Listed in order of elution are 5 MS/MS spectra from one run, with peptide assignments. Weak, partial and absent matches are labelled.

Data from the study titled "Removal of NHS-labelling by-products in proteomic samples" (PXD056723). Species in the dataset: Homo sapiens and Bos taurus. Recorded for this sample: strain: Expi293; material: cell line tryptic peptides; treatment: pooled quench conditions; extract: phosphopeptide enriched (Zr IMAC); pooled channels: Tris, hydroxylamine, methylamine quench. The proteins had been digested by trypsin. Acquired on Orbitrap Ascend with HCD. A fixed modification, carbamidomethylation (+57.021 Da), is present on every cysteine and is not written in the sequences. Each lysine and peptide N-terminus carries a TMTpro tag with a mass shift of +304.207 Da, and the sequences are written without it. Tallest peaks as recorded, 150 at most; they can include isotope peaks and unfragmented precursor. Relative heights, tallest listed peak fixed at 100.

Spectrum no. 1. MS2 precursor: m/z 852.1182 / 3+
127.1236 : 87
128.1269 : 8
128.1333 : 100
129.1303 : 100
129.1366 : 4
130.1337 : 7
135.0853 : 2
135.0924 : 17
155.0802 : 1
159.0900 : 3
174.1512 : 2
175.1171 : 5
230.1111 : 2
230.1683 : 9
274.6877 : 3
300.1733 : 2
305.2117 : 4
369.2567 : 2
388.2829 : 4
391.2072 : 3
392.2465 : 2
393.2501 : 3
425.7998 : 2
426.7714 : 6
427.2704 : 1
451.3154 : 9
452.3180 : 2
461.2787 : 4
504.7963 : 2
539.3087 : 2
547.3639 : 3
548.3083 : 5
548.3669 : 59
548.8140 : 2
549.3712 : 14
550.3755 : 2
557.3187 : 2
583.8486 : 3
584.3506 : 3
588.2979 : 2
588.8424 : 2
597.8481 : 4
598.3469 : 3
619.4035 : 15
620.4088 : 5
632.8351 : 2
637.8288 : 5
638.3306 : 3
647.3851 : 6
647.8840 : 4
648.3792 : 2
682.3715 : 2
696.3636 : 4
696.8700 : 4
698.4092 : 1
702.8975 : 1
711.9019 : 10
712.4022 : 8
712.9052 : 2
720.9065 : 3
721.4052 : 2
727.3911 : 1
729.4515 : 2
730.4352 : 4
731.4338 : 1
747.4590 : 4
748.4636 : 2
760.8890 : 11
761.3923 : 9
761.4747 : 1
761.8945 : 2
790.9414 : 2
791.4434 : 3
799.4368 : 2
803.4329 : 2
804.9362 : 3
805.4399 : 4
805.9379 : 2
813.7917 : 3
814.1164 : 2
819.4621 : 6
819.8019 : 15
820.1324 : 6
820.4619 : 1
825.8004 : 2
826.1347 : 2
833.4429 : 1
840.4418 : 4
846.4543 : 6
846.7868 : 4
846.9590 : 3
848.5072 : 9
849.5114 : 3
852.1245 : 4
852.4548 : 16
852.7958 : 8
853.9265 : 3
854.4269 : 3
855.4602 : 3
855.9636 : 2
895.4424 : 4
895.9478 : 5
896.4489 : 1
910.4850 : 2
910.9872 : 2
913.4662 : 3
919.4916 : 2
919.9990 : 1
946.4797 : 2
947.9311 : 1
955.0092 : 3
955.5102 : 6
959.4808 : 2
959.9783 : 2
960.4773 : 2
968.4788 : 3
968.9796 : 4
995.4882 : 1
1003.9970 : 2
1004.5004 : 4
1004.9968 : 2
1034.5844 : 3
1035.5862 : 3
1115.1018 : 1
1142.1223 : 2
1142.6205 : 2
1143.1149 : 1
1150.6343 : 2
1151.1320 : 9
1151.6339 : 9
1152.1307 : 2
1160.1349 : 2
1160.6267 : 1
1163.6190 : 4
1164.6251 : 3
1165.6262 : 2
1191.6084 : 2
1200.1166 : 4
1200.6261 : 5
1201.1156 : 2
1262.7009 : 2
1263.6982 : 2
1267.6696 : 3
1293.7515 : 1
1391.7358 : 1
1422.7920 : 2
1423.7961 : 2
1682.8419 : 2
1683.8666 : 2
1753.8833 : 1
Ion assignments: {"451.3154": "y1", "548.3669": "y2", "274.6877": "y2++", "619.4035": "y3", "747.4590": "y4", "848.5072": "y5", "1034.5844": "y6", "1163.6190": "y7", "1262.7009": "y8", "369.2567": "b1++", "426.7714": "b2++", "1391.7358": "b7", "696.3636": "b7++", "760.8890": "b8++", "853.9265": "b9++", "968.4788": "b11++", "1003.9970": "b12++", "729.4515": "y4-H2O", "730.4352": "y4-NH3", "461.2787": "b3-H3PO4++", "504.7963": "b4-H3PO4++", "548.3083": "b5-H3PO4++", "588.2979": "b5-H2O++", "597.8481": "b6-H3PO4++", "637.8288": "b6-H2O++", "1293.7515": "b7-H3PO4", "647.3851": "b7-H3PO4++", "1422.7920": "b8-H3PO4", "711.9019": "b8-H3PO4++", "804.9362": "b9-H3PO4++", "855.4602": "b10-H3PO4++", "895.4424": "b10-H2O++", "919.4916": "b11-H3PO4++", "959.4808": "b11-H2O++", "955.0092": "b12-H3PO4++", "819.4621": "p-H3PO4+++", "852.1245": "p+++", "230.1111": "internal TQ", "159.0900": "imm(W)", "305.2117": "intact tag", "127.1236": "reporter", "128.1269": "reporter", "128.1333": "reporter", "129.1303": "reporter", "129.1366": "reporter", "130.1337": "reporter", "427.2704": "b2++ M+1", "452.3180": "y1 M+1", "548.8140": "b5-H3PO4++ M+1", "549.3712": "y2 M+1", "550.3755": "y2 M+2", "598.3469": "b6-H3PO4++ M+1", "620.4088": "y3 M+1", "638.3306": "b6-H2O++ M+1", "647.8840": "b7-H3PO4++ M+1", "696.8700": "b7++ M+1", "712.4022": "b8-H3PO4++ M+1", "712.9052": "b8-H3PO4++ M+2", "731.4338": "y4-NH3 M+1", "748.4636": "y4 M+1", "761.3923": "b8++ M+1", "761.8945": "b8++ M+2", "805.4399": "b9-H3PO4++ M+1", "805.9379": "b9-H3PO4++ M+2", "819.8019": "p-H3PO4+++ M+1", "820.1324": "p-H3PO4+++ M+2", "820.4619": "p-H3PO4+++ M+3", "849.5114": "y5 M+1", "854.4269": "b9++ M+1", "855.9636": "b10-H3PO4++ M+1", "895.9478": "b10-H2O++ M+1", "896.4489": "b10-H2O++ M+2", "919.9990": "b11-H3PO4++ M+1", "955.5102": "b12-H3PO4++ M+1", "959.9783": "b11-H2O++ M+1", "960.4773": "b11-H2O++ M+2", "968.9796": "b11++ M+1", "1004.5004": "b12++ M+1", "1004.9968": "b12++ M+2", "1035.5862": "y6 M+1", "1164.6251": "y7 M+1", "1165.6262": "y7 M+2", "1263.6982": "y8 M+1", "1423.7961": "b8-H3PO4 M+1"}
Proposed sequence: KDS[+79.9663]SSVVEWTQAPK [85%]; or KDSS[+79.9663]SVVEWTQAPK [10%]
These differ only in where the modification sits.
Mods: phosphorylation on S3
Elemental formula: C92[13C]21H184N21[15N]6O36P
Theoretical neutral mass: 2553.3662 Da
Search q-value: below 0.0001
Order not shown by the fragments: S3-V6

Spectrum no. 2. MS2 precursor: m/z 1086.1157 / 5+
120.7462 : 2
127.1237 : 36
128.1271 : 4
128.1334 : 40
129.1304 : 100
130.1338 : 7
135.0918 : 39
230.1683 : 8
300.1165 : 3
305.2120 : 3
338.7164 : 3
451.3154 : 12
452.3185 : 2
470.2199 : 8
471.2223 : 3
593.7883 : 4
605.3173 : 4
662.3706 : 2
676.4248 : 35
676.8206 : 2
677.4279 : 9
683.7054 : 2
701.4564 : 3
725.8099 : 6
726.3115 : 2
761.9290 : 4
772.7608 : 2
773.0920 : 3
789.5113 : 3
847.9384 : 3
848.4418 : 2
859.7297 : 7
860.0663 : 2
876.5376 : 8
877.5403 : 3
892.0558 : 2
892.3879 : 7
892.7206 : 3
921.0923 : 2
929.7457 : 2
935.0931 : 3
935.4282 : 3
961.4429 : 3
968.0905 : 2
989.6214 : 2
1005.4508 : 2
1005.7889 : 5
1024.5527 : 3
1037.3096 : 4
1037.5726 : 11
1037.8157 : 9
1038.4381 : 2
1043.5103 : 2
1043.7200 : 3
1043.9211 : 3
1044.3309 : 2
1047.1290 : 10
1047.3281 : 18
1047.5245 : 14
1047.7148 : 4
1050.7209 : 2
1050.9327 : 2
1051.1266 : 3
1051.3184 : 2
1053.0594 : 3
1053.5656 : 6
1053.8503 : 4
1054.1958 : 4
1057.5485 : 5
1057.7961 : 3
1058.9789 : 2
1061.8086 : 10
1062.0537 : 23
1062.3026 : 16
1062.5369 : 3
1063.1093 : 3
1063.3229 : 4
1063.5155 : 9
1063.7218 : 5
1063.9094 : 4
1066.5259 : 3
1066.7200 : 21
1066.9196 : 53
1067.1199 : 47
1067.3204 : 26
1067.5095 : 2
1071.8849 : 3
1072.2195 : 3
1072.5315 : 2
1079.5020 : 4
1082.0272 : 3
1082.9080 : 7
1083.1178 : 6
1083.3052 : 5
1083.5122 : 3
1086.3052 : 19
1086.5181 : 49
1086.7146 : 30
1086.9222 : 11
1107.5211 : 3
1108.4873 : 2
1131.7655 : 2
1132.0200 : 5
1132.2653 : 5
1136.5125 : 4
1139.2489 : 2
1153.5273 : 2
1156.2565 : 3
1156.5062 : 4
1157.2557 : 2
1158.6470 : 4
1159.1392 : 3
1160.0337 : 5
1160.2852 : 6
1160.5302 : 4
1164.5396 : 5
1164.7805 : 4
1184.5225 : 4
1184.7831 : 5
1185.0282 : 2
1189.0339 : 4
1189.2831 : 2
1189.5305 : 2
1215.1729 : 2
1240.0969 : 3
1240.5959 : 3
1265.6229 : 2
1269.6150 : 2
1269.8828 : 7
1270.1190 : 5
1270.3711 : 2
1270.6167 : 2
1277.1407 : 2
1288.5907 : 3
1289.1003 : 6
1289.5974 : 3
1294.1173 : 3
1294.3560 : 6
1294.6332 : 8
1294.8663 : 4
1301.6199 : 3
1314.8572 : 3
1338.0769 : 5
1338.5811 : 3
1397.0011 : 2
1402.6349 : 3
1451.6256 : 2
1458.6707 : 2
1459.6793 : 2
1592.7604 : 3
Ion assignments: {"451.3154": "y1", "701.4564": "y3", "761.9290": "y10++", "1024.5527": "y15++", "1053.0594": "y16++", "662.3706": "b7++", "847.9384": "b10++", "1058.9789": "b14-H3PO4++", "1066.5259": "p-H3PO4^5", "305.2120": "intact tag", "127.1237": "reporter", "128.1271": "reporter", "128.1334": "reporter", "129.1304": "reporter", "130.1338": "reporter", "452.3185": "y1 M+1", "848.4418": "b10++ M+1", "1053.5656": "y16++ M+1"}
Proposed sequence: KGAAEEEQQDS[+79.9663]GS[+79.9663]EPRGDEDDIPLGPQSNVSLLDQHQHLK [50%]; or another sequence or form [50%]

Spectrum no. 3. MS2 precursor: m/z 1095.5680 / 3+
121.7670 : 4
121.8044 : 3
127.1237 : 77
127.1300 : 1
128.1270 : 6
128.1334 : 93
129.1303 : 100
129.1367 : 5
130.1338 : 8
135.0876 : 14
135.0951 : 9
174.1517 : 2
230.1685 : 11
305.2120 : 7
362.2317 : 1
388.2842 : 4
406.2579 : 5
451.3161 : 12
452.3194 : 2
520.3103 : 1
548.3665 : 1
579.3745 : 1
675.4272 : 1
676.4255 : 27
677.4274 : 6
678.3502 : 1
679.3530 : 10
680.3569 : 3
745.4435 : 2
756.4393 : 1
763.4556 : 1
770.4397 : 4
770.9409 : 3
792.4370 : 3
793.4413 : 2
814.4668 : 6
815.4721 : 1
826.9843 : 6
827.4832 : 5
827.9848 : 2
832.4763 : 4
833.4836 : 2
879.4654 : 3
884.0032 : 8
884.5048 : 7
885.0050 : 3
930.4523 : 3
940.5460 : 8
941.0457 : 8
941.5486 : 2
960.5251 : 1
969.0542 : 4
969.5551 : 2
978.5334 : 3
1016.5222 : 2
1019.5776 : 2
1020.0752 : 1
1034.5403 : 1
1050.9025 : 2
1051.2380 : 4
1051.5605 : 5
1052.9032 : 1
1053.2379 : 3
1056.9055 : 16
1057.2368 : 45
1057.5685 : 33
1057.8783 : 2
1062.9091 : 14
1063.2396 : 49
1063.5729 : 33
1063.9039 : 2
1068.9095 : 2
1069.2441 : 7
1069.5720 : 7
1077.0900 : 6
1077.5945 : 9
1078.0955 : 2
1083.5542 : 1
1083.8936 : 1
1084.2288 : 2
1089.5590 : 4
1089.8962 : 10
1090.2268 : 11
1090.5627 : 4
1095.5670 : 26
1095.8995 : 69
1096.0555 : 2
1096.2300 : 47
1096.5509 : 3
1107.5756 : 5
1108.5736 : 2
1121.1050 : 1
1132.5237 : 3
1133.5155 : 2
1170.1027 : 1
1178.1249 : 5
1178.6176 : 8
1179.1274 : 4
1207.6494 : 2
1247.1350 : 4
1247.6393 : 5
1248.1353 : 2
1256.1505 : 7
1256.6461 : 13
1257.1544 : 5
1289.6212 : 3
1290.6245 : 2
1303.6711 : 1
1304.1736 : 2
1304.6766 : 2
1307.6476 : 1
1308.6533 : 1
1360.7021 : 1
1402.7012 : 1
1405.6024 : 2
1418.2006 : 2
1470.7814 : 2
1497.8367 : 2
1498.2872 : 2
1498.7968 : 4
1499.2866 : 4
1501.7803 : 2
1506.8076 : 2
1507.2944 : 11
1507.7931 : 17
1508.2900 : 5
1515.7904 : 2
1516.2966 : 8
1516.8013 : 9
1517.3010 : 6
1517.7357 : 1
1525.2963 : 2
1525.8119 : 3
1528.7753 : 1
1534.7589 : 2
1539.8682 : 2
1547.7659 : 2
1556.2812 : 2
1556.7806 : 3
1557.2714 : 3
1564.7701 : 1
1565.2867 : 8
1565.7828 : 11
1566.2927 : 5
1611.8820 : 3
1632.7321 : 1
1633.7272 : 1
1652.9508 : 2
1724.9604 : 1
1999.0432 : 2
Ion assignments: {"451.3161": "y1", "579.3745": "y2", "676.4255": "y3", "930.4523": "y5", "1405.6024": "y10", "1632.7321": "y12", "1089.5590": "y14++", "1247.1350": "y17++", "1303.6711": "y18++", "406.2579": "b1", "679.3530": "b4", "792.4370": "b5", "879.4654": "b6", "978.5334": "b7", "1107.5756": "b8", "1539.8682": "b9", "770.4397": "b9++", "1652.9508": "b10", "826.9843": "b10++", "884.0032": "b11++", "940.5460": "b12++", "969.0542": "b13++", "1019.5776": "b14++", "1077.0900": "b15++", "1178.1249": "b17++", "745.4435": "y4-H3PO4", "832.4763": "y5-H3PO4", "1034.5403": "y7-H3PO4", "1534.7589": "y12-H3PO4", "960.5251": "b7-H2O", "1256.1505": "b19-H3PO4++", "1062.9091": "p-H3PO4+++", "1089.8962": "p-NH3+++", "1095.5670": "p+++", "675.4272": "internal EKL", "305.2120": "intact tag", "127.1237": "reporter", "127.1300": "reporter", "128.1270": "reporter", "128.1334": "reporter", "129.1303": "reporter", "129.1367": "reporter", "130.1338": "reporter", "452.3194": "y1 M+1", "677.4274": "y3 M+1", "680.3569": "b4 M+1", "770.9409": "b9++ M+1", "793.4413": "b5 M+1", "827.4832": "b10++ M+1", "827.9848": "b10++ M+2", "833.4836": "y5-H3PO4 M+1", "884.5048": "b11++ M+1", "885.0050": "b11++ M+2", "941.0457": "b12++ M+1", "941.5486": "b12++ M+2", "969.5551": "b13++ M+1", "1020.0752": "b14++ M+1", "1063.2396": "p-H3PO4+++ M+1", "1063.5729": "p-H3PO4+++ M+2", "1063.9039": "p-H3PO4+++ M+3", "1077.5945": "b15++ M+1", "1078.0955": "b15++ M+2", "1090.2268": "p-NH3+++ M+1", "1090.5627": "p-NH3+++ M+2", "1095.8995": "p+++ M+1", "1096.2300": "p+++ M+2", "1108.5736": "b8 M+1", "1178.6176": "b17++ M+1", "1179.1274": "b17++ M+2", "1247.6393": "y17++ M+1", "1248.1353": "y17++ M+2", "1256.6461": "b19-H3PO4++ M+1", "1257.1544": "b19-H3PO4++ M+2", "1304.1736": "y18++ M+1", "1304.6766": "y18++ M+2", "1633.7272": "y12 M+1"}
Proposed sequence: TTGDISVEKLNLGTDSDSS[+79.9663]PQK [55%]; or TTGDISVEKLNLGTDSDS[+79.9663]SPQK [40%]
These differ only in where the modification sits.
Protein's organism: Homo sapiens

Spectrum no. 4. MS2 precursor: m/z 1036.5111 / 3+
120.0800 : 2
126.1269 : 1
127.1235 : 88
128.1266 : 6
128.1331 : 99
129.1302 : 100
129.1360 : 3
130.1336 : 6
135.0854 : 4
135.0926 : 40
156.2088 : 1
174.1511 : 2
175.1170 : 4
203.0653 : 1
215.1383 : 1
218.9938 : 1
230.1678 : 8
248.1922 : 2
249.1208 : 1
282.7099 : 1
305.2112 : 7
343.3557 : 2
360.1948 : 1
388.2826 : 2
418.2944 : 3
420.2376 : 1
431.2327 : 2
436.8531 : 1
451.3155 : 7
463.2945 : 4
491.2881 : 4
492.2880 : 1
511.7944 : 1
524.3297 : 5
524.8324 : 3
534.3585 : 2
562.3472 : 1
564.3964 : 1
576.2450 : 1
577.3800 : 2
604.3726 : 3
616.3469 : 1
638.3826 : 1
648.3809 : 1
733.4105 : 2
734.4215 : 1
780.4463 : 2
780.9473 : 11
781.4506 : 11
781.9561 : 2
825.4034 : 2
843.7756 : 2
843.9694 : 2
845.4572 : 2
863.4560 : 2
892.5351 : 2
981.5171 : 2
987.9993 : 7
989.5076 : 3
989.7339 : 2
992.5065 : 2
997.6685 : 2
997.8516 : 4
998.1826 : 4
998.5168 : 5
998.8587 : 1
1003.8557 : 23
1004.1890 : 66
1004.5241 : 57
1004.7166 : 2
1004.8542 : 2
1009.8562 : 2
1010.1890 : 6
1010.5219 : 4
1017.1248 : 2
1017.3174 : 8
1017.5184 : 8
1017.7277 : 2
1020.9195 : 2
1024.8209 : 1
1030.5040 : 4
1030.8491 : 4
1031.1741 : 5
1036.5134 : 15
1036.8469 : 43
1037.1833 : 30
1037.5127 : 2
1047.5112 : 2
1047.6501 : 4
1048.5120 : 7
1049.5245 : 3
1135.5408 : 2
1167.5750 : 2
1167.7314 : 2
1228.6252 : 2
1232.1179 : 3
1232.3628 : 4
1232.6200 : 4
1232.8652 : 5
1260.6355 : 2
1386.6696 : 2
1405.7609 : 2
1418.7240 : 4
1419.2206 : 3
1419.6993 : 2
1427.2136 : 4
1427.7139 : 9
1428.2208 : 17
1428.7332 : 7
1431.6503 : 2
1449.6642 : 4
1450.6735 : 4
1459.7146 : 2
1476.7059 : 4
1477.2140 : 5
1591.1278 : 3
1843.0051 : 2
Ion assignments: {"175.1170": "y1", "360.1948": "y3", "431.2327": "y4", "1047.6501": "y7", "524.3297": "y7++", "638.3826": "y9++", "780.9473": "y12++", "1030.5040": "y17++", "491.2881": "b1", "604.3726": "b2", "733.4105": "b3", "1048.5120": "b6", "1135.5408": "b7", "843.9694": "y14-H3PO4++", "981.5171": "y17-H3PO4++", "1449.6642": "b11-H3PO4", "463.2945": "a1", "1003.8557": "p-H3PO4+++", "1036.5134": "p+++", "305.2112": "intact tag", "126.1269": "reporter", "127.1235": "reporter", "128.1266": "reporter", "128.1331": "reporter", "129.1302": "reporter", "129.1360": "reporter", "130.1336": "reporter", "492.2880": "b1 M+1", "524.8324": "y7++ M+1", "781.4506": "y12++ M+1", "781.9561": "y12++ M+2", "1004.1890": "p-H3PO4+++ M+1", "1004.5241": "p-H3PO4+++ M+2", "1004.8542": "p-H3PO4+++ M+3", "1036.8469": "p+++ M+1", "1037.1833": "p+++ M+2", "1037.5127": "p+++ M+3", "1049.5245": "b6 M+1", "1450.6735": "b11-H3PO4 M+1"}
Proposed sequence: WLEEADSSTGS[+79.9663]PTSIDKIAAQGR [95%]
Mods: phosphorylation on S11
Elemental formula: C118[13C]14H214N31[15N]4O48P
Theoretical neutral mass: 3106.5469 Da
Order not shown by the fragments: E4-D6, S8-S11, P12-S14, I15-D16, K17-A19, Q21-G22

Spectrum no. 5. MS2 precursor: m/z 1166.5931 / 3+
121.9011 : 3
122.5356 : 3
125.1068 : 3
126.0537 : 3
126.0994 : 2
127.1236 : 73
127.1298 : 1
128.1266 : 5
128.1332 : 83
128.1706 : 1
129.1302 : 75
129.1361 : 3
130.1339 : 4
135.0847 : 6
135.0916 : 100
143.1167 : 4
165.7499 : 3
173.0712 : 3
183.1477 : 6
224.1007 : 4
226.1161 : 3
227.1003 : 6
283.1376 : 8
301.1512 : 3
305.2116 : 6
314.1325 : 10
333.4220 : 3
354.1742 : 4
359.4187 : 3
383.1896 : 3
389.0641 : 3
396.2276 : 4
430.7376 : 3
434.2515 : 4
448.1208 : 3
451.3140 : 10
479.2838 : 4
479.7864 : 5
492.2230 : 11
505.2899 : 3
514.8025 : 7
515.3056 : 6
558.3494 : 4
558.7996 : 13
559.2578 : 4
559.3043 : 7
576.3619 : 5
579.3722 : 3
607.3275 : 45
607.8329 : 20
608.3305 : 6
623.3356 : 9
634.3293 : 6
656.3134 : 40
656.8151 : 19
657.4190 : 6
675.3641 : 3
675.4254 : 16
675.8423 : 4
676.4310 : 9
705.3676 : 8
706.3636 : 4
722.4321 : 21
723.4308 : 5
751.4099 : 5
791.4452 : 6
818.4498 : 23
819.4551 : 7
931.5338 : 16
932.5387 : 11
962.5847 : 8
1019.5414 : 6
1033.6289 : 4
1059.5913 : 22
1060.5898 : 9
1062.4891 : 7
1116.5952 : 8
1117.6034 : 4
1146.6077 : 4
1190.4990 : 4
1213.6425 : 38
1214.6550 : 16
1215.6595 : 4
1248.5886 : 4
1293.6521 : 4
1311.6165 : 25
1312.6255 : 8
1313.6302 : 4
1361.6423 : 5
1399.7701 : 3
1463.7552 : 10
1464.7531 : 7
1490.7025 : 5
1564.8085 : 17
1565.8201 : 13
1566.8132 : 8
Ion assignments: {"451.3140": "y1", "722.4321": "y4", "559.2578": "y7++", "1311.6165": "y9", "656.3134": "y9++", "434.2515": "b1", "505.2899": "b2", "634.3293": "b3", "705.3676": "b4", "818.4498": "b5", "931.5338": "b6", "1059.5913": "b7", "1146.6077": "b8", "1293.6521": "b9", "1463.7552": "b11", "1564.8085": "b12", "791.4452": "y5-H3PO4", "396.2276": "y5-H3PO4++", "1019.5414": "y7-H3PO4", "1116.5952": "y8-H3PO4", "558.7996": "y8-H3PO4++", "1213.6425": "y9-H3PO4", "607.3275": "y9-H3PO4++", "227.1003": "internal PE", "314.1325": "internal PES", "623.3356": "internal PESPIV", "305.2116": "intact tag", "127.1236": "reporter", "127.1298": "reporter", "128.1266": "reporter", "128.1332": "reporter", "129.1302": "reporter", "129.1361": "reporter", "130.1339": "reporter", "559.3043": "y8-H3PO4++ M+1", "607.8329": "y9-H3PO4++ M+1", "608.3305": "y9-H3PO4++ M+2", "656.8151": "y9++ M+1", "723.4308": "y4 M+1", "819.4551": "b5 M+1", "932.5387": "b6 M+1", "1060.5898": "b7 M+1", "1117.6034": "y8-H3PO4 M+1", "1214.6550": "y9-H3PO4 M+1", "1215.6595": "y9-H3PO4 M+2", "1312.6255": "y9 M+1", "1313.6302": "y9 M+2", "1464.7531": "b11 M+1", "1565.8201": "b12 M+1", "1566.8132": "b12 M+2"}
Proposed sequence: EAEALLQSM[+15.9949]GLTPESPIVPPPMS[+79.9663]PSSK [99%]
Mods: oxidation on M9 and phosphorylation on S23
Elemental formula: C138[13C]14H252N31[15N]4O51PS2
Theoretical neutral mass: 3496.7732 Da
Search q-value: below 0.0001
Protein's organism: Homo sapiens
Order not shown by the fragments: G10-L11, P13-V18, P21-S23, P24-S26